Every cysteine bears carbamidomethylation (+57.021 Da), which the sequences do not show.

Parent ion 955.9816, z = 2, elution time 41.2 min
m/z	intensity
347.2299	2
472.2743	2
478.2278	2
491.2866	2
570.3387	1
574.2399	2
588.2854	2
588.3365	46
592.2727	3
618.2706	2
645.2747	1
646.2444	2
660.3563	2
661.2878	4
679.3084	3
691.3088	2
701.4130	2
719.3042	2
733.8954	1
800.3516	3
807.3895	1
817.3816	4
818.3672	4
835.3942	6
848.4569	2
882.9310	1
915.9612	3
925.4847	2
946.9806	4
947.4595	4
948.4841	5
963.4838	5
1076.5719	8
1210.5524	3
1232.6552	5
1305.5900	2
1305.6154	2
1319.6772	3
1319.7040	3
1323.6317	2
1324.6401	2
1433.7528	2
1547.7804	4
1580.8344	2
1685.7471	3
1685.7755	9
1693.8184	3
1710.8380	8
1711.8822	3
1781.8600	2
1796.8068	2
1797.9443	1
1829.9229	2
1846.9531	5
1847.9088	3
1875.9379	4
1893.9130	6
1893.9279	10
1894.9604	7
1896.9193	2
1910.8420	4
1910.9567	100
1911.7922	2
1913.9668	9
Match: ISYNNSGVLDM(+15.99)IPGSTVK
Estimated probability: 99%
Calculated mass: 1909.9455 Da
Precursor error: +1.6 ppm
Intensity explained: 70%
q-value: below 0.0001
Measured neutral mass: 1909.949 Da
Ion assignments:
y3 347.2299
b4 478.2278
y5 491.2866
y6 588.3365
b5 592.2727
y13(2+) 660.3563
b6-H2O 661.2878
b6 679.3084
y7 701.4130
b7-NH3 719.3042
b8-H2O 817.3816
b8-NH3 818.3672
b8 835.3942
y8 848.4569
p-H2O(2+) 946.9806
p-NH3(2+) 947.4595
b9 948.4841
y9 963.4838
y10 1076.5719
b11 1210.5524
y12 1232.6552
b12-H2O 1305.6154
y13 1319.6772
b12 1323.6317
b12 M+1 1324.6401
y14 1433.7528
y15 1547.7804
y16-NH3 1693.8184
y16 1710.8380
p 1910.9567

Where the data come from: The sample under study is from Chryseobacterium nematophagum. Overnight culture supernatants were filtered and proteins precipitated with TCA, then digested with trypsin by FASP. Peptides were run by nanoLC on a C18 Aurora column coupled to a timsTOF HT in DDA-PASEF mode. Conditions of this sample: material: culture supernatant (secreted proteins); genotype: wild type; time: overnight culture; extract: TCA precipitation. The protease here was trypsin. Measurements were performed with timsTOF HT as the instrument.